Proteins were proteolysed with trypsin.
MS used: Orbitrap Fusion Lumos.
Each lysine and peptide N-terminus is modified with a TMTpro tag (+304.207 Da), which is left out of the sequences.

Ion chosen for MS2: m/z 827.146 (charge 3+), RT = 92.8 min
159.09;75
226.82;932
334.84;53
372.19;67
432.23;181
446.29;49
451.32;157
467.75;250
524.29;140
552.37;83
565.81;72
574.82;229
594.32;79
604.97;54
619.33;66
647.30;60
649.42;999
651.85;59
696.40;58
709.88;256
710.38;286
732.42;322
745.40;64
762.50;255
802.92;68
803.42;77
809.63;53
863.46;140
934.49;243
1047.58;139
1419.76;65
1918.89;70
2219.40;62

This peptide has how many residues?
17 residues long.

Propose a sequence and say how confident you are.
* QDALMALTGNVWLIPTK (confidence 0.99)

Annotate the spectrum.
W immonium: 159.09
TGNV internal: 372.19
y1: 451.32
y2: 552.37
b3: 619.33
y3: 649.42
b4: 732.42
y4: 762.50
b5: 863.46
b6: 934.49
b7: 1047.58

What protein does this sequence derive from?
NADH dehydrogenase I chain G (nuoG, Q6MIR8), residues 408 to 424.

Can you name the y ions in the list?
y1, y2, y3 and y4.